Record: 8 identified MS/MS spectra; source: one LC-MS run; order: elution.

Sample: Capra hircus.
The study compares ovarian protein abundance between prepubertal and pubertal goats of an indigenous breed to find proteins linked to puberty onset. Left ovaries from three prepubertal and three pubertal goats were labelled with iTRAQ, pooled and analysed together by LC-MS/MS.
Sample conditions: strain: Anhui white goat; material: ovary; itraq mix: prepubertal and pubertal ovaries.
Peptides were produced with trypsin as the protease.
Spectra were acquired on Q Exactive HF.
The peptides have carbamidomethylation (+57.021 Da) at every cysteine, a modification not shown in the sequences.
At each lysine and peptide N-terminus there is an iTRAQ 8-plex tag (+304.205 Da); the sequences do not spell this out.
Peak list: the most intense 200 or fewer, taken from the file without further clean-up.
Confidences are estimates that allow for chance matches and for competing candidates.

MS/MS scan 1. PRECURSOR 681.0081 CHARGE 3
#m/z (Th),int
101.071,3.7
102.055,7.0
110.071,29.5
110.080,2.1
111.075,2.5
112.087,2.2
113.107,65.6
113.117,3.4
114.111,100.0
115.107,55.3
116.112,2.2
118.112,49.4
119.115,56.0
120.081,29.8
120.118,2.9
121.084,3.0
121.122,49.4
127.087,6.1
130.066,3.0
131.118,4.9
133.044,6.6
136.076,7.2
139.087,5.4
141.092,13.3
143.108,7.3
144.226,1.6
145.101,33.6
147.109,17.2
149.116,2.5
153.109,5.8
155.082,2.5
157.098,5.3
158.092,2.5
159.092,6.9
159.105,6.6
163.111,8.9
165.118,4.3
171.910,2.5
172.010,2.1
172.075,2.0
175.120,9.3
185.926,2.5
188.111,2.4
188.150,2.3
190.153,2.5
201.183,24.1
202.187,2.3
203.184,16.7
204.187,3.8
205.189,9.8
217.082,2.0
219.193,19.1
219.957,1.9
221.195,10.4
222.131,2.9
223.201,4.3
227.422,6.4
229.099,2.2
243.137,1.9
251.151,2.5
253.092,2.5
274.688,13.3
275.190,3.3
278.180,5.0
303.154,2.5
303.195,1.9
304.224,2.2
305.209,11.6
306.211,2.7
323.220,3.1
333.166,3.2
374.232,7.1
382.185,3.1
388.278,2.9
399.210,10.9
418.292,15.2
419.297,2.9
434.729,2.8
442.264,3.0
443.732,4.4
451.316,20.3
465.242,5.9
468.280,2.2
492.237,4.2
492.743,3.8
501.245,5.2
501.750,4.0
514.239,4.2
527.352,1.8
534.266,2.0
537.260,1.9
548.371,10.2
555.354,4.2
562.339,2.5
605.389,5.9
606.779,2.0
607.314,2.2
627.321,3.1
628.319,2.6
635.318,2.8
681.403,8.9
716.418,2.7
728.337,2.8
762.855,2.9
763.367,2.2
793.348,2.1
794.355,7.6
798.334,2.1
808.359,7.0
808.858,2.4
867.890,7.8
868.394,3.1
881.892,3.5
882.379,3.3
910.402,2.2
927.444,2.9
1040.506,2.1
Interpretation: LHTDDDLNWLDHSR
Assignment confidence: secure, 99%
Modified residues: only the fixed ones
Calculated mass: 2039.9968 Da
Precursor mass error: +2.8 ppm
Matched intensity: 51%
Cleavages seen: 9 of 13
Fragment assignments: immonium H = 110.071 | immonium H 13C = 111.075 | immonium R-NH3 = 112.087 | tag reporter = 113.107 | tag reporter = 113.117 | tag reporter = 114.111 | tag reporter = 115.107 | tag reporter = 116.112 | tag reporter = 118.112 | tag reporter = 119.115 | tag reporter = 120.118 | tag reporter = 121.122 | y1-NH3 = 158.092 | immonium W = 159.092 | y1 = 175.120 | b2++ = 278.180 | y3-NH3 = 382.185 | y3 = 399.210 | b1 = 418.292 | b1 13C = 419.297 | b5-H2O++ = 434.729 | b5++ = 443.732 | b6-H2O++ = 492.237 | b6++ = 501.245 | b6++ 13C = 501.750 | y4 = 514.239 | b2 = 555.354 | y5 = 627.321 | y5 13C = 628.319 | y7 = 927.444

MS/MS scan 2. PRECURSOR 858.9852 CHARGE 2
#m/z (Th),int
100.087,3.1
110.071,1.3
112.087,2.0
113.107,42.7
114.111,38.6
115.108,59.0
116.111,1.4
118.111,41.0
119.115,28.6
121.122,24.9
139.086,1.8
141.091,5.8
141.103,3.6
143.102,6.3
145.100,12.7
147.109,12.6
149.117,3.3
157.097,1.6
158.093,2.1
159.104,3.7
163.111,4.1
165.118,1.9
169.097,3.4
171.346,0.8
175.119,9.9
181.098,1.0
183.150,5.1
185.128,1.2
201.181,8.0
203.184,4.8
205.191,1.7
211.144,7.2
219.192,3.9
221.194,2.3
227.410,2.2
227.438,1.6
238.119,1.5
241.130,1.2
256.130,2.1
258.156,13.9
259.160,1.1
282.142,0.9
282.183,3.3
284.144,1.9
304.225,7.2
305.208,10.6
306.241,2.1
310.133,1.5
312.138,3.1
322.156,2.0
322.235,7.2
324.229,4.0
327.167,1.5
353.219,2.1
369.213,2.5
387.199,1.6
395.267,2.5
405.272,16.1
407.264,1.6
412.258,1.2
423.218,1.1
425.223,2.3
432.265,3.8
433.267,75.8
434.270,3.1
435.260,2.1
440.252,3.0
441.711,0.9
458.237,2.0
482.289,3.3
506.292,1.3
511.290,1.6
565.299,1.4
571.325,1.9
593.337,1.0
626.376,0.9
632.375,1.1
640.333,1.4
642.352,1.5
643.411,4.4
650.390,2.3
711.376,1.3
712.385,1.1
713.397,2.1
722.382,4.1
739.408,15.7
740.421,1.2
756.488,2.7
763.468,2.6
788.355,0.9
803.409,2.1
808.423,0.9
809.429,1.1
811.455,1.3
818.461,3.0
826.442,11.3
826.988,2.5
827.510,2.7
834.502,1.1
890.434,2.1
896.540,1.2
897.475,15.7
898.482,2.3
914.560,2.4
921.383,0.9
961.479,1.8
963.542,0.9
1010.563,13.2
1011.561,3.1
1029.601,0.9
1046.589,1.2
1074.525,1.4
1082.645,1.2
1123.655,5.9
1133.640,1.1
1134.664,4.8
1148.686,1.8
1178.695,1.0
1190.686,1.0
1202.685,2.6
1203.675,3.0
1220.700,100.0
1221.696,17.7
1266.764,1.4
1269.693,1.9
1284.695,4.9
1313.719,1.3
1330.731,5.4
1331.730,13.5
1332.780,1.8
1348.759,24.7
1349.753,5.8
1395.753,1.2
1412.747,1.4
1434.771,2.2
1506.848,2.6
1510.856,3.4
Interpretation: QPLLASPALAEM(+15.99)R
Assignment confidence: secure, 99%
Modified residues: oxidation on M12
Calculated mass: 1715.9547 Da
Precursor mass error: +0.7 ppm
Matched intensity: 67%
Cleavages seen: 9 of 12
Fragment assignments: immonium R-NH3 = 112.087 | tag reporter = 113.107 | tag reporter = 114.111 | tag reporter = 115.108 | tag reporter = 116.111 | tag reporter = 118.111 | tag reporter = 119.115 | tag reporter = 121.122 | y1-NH3 = 158.093 | y1 = 175.119 | internal ASP-H2O = 238.119 | internal ASP = 256.130 | y2-CH4SO = 258.156 | y2-CH4SO 13C = 259.160 | internal PAL = 282.183 | y2 = 322.156 | internal PLL = 324.229 | internal ASPA = 327.167 | internal PALA = 353.219 | internal LASP = 369.213 | y3-CH4SO = 387.199 | internal PLLA = 395.267 | a1 = 405.272 | b1 = 433.267 | b1 13C = 434.270 | y4-CH4SO = 458.237 | b3-NH3 = 626.376 | y6-CH4SO = 642.352 | b3 = 643.411 | y7-CH4SO = 739.408 | b4 = 756.488 | y7 = 803.409 | y8-CH4SO = 826.442 | p-CH4SO++ = 826.988 | y8 = 890.434 | b6-H2O = 896.540 | y9-CH4SO = 897.475 | y9-CH4SO 13C = 898.482 | b6 = 914.560 | y9 = 961.479 | y10-CH4SO = 1010.563 | y10-CH4SO 13C = 1011.561 | b8 = 1082.645 | b9-NH3 = 1178.695 | y12-CH4SO = 1220.700 | y12-CH4SO 13C = 1221.696 | b10 = 1266.764 | y12 = 1284.695

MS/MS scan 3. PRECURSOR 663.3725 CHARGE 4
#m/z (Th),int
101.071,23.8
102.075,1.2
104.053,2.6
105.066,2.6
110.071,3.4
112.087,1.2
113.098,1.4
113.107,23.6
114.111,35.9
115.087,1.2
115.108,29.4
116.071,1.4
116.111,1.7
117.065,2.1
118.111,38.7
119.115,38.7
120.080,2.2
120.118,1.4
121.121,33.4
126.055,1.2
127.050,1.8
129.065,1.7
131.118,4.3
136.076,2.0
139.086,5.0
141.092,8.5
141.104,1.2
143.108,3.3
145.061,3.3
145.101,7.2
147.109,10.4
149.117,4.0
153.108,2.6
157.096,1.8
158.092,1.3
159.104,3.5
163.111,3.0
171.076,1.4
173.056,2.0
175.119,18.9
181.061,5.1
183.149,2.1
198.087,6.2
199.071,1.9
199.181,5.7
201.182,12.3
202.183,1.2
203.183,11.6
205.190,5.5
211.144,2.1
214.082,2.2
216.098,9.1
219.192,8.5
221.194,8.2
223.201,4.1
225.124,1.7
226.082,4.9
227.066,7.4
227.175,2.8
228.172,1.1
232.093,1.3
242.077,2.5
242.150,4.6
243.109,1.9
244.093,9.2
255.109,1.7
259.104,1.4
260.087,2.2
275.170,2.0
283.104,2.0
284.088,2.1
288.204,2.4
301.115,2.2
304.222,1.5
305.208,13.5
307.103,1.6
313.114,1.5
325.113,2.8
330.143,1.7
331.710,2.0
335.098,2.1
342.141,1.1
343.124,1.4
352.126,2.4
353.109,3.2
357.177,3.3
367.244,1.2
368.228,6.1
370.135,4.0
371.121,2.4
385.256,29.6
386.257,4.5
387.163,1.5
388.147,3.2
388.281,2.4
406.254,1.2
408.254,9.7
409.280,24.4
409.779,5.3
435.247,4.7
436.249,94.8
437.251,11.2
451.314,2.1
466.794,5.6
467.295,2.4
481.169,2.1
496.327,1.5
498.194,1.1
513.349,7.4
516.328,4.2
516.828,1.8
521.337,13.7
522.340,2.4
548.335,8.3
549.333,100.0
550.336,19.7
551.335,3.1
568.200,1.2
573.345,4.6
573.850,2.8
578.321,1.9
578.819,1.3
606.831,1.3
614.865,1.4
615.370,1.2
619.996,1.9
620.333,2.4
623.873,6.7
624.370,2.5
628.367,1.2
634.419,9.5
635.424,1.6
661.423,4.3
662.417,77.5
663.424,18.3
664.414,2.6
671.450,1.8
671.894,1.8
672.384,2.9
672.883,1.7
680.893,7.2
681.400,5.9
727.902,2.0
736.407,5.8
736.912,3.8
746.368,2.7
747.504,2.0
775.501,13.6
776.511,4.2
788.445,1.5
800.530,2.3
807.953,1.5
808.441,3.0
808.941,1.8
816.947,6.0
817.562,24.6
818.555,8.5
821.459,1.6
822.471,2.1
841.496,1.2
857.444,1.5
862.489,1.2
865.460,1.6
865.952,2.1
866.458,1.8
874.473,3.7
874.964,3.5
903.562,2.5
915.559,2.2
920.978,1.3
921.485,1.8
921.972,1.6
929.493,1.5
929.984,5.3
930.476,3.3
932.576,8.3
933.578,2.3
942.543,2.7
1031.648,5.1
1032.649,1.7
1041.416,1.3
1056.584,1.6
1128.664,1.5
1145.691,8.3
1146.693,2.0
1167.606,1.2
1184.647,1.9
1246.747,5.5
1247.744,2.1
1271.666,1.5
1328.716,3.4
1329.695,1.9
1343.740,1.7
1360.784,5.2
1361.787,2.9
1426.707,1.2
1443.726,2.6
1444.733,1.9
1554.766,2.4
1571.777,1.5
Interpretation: MILIQDGSQNTNVDKPLR
Assignment confidence: secure, 99%
Modified residues: only the fixed ones
Calculated mass: 2649.4733 Da
Precursor mass error: -4.7 ppm
Matched intensity: 68%
Cleavages seen: 15 of 17
Fragment assignments: immonium Q = 101.071 | immonium Q 13C = 102.075 | immonium M = 104.053 | immonium R-NH3 = 112.087 | tag reporter = 113.107 | tag reporter = 114.111 | tag reporter = 115.108 | tag reporter = 116.111 | internal GS-CO = 117.065 | tag reporter = 118.111 | tag reporter = 119.115 | tag reporter = 120.118 | tag reporter = 121.121 | internal GS-H2O = 127.050 | internal GS = 145.061 | y1-NH3 = 158.092 | internal DG = 173.056 | y1 = 175.119 | internal PL-CO = 183.149 | internal SQ-H2O = 198.087 | internal IL-CO = 199.181 | internal PL = 211.144 | internal SQ = 216.098 | internal IL = 227.175 | internal DGS-H2O = 242.077 | internal IQ = 242.150 | internal QN = 243.109 | internal QD = 244.093 | internal DGS = 260.087 | y2 = 288.204 | internal QDG = 301.115 | internal IQD = 357.177 | y3-H2O = 367.244 | y3-NH3 = 368.228 | y3 = 385.256 | y3 13C = 386.257 | internal GSQN = 387.163 | internal QDGS = 388.147 | a1 = 408.254 | y4++ = 409.280 | y4++ 13C = 409.779 | b1 = 436.249 | b1 13C = 437.251 | y5++ = 466.794 | y5++ 13C = 467.295 | y6++ = 516.328 | y6++ 13C = 516.828 | a2 = 521.337 | a2 13C = 522.340 | internal DK = 548.335 | b2 = 549.333 | b2 13C = 550.336 | b2 13C2 = 551.335 | y7++ = 573.345 | y7++ 13C = 573.850 | y8-H2O++ = 614.865 | y8-H2O++ 13C = 615.370 | y8++ = 623.873 | y8++ 13C = 624.370 | a3 = 634.419 | a3 13C = 635.424 | y9-H2O++ = 671.894 | y9-NH3++ = 672.384 | y9-NH3++ 13C = 672.883 | y9++ = 680.893 | y9++ 13C = 681.400 | y10-NH3++ = 736.407 | y10-NH3++ 13C = 736.912 | a4 = 747.504 | b4 = 775.501 | b4 13C = 776.511 | y11++ = 788.445 | y4-NH3 = 800.530 | y12-H2O++ = 807.953 | y12-NH3++ = 808.441 | y12-NH3++ 13C = 808.941 | y12++ = 816.947 | y4 = 817.562 | y13-H2O++ = 865.460 | y13-NH3++ = 865.952 | y13-NH3++ 13C = 866.458 | y13++ = 874.473 | b5 = 903.562 | y5-NH3 = 915.559 | y14-H2O++ = 929.493 | y14-NH3++ = 929.984 | y5 = 932.576 | y5 13C = 933.578 | y6 = 1031.648 | y6 13C = 1032.649 | y7-NH3 = 1128.664 | y7 = 1145.691 | y7 13C = 1146.693 | y8 = 1246.747 | y8 13C = 1247.744 | y9-NH3 = 1343.740 | y9 = 1360.784 | y9 13C = 1361.787

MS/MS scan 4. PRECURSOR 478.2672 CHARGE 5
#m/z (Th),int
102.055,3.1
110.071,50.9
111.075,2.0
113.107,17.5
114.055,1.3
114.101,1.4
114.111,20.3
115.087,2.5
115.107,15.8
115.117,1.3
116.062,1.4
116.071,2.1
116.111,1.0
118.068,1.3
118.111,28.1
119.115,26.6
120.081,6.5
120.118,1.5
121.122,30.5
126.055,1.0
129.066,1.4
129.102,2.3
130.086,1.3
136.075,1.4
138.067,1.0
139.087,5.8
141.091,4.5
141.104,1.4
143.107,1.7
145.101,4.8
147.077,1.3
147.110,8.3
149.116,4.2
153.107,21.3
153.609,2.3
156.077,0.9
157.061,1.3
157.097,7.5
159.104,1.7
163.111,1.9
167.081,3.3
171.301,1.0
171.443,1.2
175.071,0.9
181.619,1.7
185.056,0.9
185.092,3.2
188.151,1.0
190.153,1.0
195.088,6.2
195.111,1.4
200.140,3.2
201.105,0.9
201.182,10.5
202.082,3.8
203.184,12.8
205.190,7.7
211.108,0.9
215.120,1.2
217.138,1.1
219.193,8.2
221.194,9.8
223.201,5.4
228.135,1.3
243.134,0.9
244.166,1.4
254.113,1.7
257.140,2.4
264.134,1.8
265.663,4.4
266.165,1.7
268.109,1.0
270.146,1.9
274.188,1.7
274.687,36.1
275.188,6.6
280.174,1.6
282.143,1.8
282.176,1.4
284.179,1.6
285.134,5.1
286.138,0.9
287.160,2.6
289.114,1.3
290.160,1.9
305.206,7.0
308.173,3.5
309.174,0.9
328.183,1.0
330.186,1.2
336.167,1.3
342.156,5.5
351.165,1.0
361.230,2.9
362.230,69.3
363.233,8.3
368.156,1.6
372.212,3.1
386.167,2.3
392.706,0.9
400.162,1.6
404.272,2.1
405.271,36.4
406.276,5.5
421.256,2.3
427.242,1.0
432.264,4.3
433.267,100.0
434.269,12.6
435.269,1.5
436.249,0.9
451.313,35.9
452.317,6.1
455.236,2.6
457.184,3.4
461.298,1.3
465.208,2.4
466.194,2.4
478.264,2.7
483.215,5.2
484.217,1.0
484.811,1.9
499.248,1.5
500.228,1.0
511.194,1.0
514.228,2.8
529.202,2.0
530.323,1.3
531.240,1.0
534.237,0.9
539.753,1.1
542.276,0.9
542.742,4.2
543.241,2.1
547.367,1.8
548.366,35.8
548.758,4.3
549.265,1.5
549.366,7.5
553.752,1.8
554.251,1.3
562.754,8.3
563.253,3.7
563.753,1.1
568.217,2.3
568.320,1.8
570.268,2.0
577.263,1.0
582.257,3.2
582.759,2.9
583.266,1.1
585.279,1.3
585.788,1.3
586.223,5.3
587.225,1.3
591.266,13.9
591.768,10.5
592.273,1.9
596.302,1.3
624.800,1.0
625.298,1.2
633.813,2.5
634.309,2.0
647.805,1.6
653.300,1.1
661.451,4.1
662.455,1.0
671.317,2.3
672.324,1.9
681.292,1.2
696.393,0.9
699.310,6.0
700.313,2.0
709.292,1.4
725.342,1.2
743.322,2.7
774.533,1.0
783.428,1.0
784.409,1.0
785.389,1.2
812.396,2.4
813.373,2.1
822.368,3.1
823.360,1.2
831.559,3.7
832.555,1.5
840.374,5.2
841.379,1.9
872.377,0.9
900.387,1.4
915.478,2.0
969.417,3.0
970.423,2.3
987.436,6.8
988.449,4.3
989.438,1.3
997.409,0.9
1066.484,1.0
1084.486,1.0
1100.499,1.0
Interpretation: GAPPSSNIEDFHGLLPK
Assignment confidence: secure, 99%
Modified residues: only the fixed ones
Calculated mass: 2386.3106 Da
Precursor mass error: -4.6 ppm
Matched intensity: 62%
Cleavages seen: 10 of 16
Source protein: Matrin-3 (MATR3, A0A8C2PFC6)
Fragment assignments: immonium E = 102.055 | immonium H = 110.071 | immonium H 13C = 111.075 | tag reporter = 113.107 | tag reporter = 114.111 | tag reporter = 115.107 | tag reporter = 115.117 | tag reporter = 116.111 | tag reporter = 118.111 | tag reporter = 119.115 | tag reporter = 120.118 | tag reporter = 121.122 | internal SS-CO = 147.077 | internal SS-H2O = 157.061 | internal PS-CO = 157.097 | internal PS-H2O = 167.081 | internal SS = 175.071 | internal PS = 185.092 | internal HG = 195.088 | internal PP = 195.111 | internal SN = 202.082 | internal IE = 243.134 | internal FH-CO = 257.140 | internal PPS-H2O = 264.134 | y2++ = 274.687 | y2++ 13C = 275.188 | internal PPS = 282.143 | internal FH = 285.134 | internal FH 13C = 286.138 | internal SSN = 289.114 | b1 = 362.230 | b1 13C = 363.233 | internal PSSN = 386.167 | a2 = 405.271 | a2 13C = 406.276 | b2 = 433.267 | b2 13C = 434.269 | b2 13C2 = 435.269 | y1 = 451.313 | y1 13C = 452.317 | internal FHGL = 455.236 | p^5 = 478.264 | internal PPSSN = 483.215 | internal PPSSN 13C = 484.217 | y6++ = 484.811 | internal PSSNI = 499.248 | internal EDFH = 529.202 | b3 = 530.323 | y2 = 548.366 | y2 13C = 549.366 | internal PPSSNI = 596.302 | y3 = 661.451 | y3 13C = 662.455 | b5-H2O = 696.393 | y4 = 774.533 | b6-H2O = 783.428 | y5 = 831.559 | b7 = 915.478

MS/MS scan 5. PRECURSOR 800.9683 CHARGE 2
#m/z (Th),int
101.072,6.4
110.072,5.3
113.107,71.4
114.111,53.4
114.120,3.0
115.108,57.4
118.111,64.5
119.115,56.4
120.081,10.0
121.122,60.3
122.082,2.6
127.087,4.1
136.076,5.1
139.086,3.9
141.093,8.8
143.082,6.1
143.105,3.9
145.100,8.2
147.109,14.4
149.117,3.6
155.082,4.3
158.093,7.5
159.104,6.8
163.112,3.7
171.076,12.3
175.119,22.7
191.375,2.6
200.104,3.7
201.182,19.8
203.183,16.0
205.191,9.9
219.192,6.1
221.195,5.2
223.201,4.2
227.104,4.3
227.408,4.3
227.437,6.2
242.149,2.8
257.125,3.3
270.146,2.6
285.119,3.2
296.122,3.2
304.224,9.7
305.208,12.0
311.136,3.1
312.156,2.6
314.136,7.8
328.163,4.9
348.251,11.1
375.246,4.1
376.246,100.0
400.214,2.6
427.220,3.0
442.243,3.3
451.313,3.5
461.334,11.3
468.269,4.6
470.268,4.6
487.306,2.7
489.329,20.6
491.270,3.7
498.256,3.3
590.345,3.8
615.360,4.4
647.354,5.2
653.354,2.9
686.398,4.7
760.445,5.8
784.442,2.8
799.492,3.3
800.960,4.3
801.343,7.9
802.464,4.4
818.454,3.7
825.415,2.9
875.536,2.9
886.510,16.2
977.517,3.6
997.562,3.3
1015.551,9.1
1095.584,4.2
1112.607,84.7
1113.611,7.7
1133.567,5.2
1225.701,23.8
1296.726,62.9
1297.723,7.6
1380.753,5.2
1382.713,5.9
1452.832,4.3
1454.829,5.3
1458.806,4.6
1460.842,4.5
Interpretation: ALPESLAQQALR
Assignment confidence: secure, 99%
Modified residues: only the fixed ones
Calculated mass: 1599.9251 Da
Precursor mass error: -1.9 ppm
Matched intensity: 72%
Cleavages seen: 8 of 11
Fragment assignments: immonium Q = 101.072 | tag reporter = 113.107 | tag reporter = 114.111 | tag reporter = 114.120 | tag reporter = 115.108 | tag reporter = 118.111 | tag reporter = 119.115 | tag reporter = 121.122 | y1-NH3 = 158.093 | y1 = 175.119 | internal AQ = 200.104 | internal PE = 227.104 | internal QQ = 257.125 | internal PES-H2O = 296.122 | internal PES = 314.136 | internal AQQ = 328.163 | a1 = 348.251 | b1 = 376.246 | internal LPES = 427.220 | a2 = 461.334 | y4-NH3 = 470.268 | y4 = 487.306 | b2 = 489.329 | internal PESLA = 498.256 | y5 = 615.360 | y6 = 686.398 | b5-H2O = 784.442 | y8 = 886.510 | y9-H2O = 997.562 | y9 = 1015.551 | y10-NH3 = 1095.584 | y10 = 1112.607 | y10 13C = 1113.611 | y11 = 1225.701 | b10-NH3 = 1296.726 | b10-NH3 13C = 1297.723

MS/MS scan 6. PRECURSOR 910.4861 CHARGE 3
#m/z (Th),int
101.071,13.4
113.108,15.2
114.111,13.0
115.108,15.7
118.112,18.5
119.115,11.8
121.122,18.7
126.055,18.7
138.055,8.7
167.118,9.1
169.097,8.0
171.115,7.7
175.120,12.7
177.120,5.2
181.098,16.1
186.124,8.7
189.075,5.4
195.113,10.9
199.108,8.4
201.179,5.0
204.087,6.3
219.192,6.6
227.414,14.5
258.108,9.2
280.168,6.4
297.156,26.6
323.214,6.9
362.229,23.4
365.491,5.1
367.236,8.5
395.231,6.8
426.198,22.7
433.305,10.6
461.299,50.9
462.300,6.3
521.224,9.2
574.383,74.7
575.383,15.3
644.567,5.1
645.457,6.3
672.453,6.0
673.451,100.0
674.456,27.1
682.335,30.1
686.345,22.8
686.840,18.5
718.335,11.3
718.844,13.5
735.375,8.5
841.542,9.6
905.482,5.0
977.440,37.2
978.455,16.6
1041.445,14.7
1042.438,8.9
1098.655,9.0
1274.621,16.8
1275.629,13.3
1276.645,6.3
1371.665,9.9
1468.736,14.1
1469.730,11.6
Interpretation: GVIVPAQEVPPPTVPM(+15.99)DYSWAR
Assignment confidence: probable, 90%
Modified residues: oxidation on M16
Calculated mass: 2728.4201 Da
Precursor mass error: +6.0 ppm
Matched intensity: 70%
Cleavages seen: 10 of 21
Source protein: ATP-citrate synthase (ACLY, A0A8C2R286)
Fragment assignments: immonium Q = 101.071 | tag reporter = 113.108 | tag reporter = 114.111 | tag reporter = 115.108 | tag reporter = 118.112 | tag reporter = 119.115 | tag reporter = 121.122 | internal PP-CO = 167.118 | internal PA = 169.097 | y1 = 175.120 | internal PT-H2O = 181.098 | internal PP = 195.113 | internal PT = 199.108 | internal QE = 258.108 | internal PAQ = 297.156 | b1 = 362.229 | internal PAQE = 426.198 | a2 = 433.305 | b2 = 461.299 | b2 13C = 462.300 | y8++ = 521.224 | b3 = 574.383 | b3 13C = 575.383 | a4 = 645.457 | b4 = 673.451 | b4 13C = 674.456 | y5 = 682.335 | y12++ = 718.335 | b6 = 841.542 | y8-CH4SO = 977.440 | y8 = 1041.445 | b8 = 1098.655 | y12-CH4SO = 1371.665

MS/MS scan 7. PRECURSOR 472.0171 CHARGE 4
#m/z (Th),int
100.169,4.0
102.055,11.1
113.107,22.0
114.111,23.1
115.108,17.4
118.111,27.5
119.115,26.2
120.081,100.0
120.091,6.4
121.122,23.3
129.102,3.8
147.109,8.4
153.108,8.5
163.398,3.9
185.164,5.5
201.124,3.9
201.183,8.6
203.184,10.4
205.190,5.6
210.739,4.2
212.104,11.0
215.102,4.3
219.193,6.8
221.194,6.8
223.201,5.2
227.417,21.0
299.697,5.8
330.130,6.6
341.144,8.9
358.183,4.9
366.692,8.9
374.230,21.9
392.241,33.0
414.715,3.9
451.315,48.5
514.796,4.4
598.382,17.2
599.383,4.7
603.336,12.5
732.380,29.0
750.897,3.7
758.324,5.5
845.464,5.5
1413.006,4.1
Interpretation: SPNELVDDLFK
Assignment confidence: secure, 99%
Modified residues: only the fixed ones
Calculated mass: 1884.0454 Da
Precursor mass error: -3.2 ppm
Matched intensity: 56%
Cleavages seen: 6 of 10
Fragment assignments: immonium E = 102.055 | tag reporter = 113.107 | tag reporter = 114.111 | tag reporter = 115.108 | tag reporter = 118.111 | tag reporter = 119.115 | tag reporter = 121.122 | internal PN = 212.104 | internal VD = 215.102 | y2++ = 299.697 | internal VDD = 330.130 | internal PNE = 341.144 | b1 = 392.241 | y1 = 451.315 | y2 = 598.382 | y2 13C = 599.383 | b3 = 603.336 | b4 = 732.380 | b5 = 845.464

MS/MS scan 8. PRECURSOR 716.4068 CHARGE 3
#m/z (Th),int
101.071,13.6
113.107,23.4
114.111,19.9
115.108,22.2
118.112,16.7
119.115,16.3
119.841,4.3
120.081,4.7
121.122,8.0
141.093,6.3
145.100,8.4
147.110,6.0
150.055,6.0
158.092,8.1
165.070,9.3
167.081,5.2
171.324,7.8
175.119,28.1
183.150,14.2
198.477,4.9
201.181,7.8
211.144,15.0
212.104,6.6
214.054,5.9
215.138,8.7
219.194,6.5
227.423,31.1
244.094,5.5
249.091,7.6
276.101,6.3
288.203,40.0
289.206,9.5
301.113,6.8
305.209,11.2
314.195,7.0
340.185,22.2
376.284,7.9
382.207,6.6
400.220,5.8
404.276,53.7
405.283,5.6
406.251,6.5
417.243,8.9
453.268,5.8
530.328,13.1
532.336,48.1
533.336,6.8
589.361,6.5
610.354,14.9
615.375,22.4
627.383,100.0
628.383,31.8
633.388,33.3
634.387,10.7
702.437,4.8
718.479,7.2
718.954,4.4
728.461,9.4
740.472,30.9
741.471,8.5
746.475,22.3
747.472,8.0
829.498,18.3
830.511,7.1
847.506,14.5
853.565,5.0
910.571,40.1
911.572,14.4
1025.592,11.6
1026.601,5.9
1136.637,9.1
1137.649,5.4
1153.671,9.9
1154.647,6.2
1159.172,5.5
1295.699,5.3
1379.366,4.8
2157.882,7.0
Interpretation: VQTLTM(+15.99)QDGLIPLEIR
Assignment confidence: secure, 99%
Modified residues: oxidation on M6
Calculated mass: 2146.1974 Da
Precursor mass error: +0.5 ppm
Matched intensity: 82%
Cleavages seen: 15 of 15
Fragment assignments: immonium Q = 101.071 | tag reporter = 113.107 | tag reporter = 114.111 | tag reporter = 115.108 | tag reporter = 118.112 | tag reporter = 119.115 | tag reporter = 121.122 | y1-NH3 = 158.092 | y1 = 175.119 | internal IP-CO = 183.150 | internal IP = 211.144 | internal TL = 215.138 | internal QD = 244.094 | internal TM(+15.99) = 249.091 | internal M(+15.99)Q = 276.101 | y2 = 288.203 | y2 13C = 289.206 | internal QDG = 301.113 | y5++ = 314.195 | internal PLE = 340.185 | a1 = 376.284 | y3-NH3 = 400.220 | b1 = 404.276 | b1 13C = 405.283 | y3 = 417.243 | internal IPLE = 453.268 | y4 = 530.328 | b2 = 532.336 | b2 13C = 533.336 | y5-NH3 = 610.354 | b3-H2O = 615.375 | y5 = 627.383 | y5 13C = 628.383 | b3 = 633.388 | b3 13C = 634.387 | a4 = 718.479 | b4-H2O = 728.461 | y6 = 740.472 | y6 13C = 741.471 | b4 = 746.475 | b4 13C = 747.472 | b5-H2O = 829.498 | b5 = 847.506 | y7 = 853.565 | y8 = 910.571 | y8 13C = 911.572 | y9 = 1025.592 | y9 13C = 1026.601 | y10-NH3 = 1136.637 | y10-NH3 13C = 1137.649 | y10 = 1153.671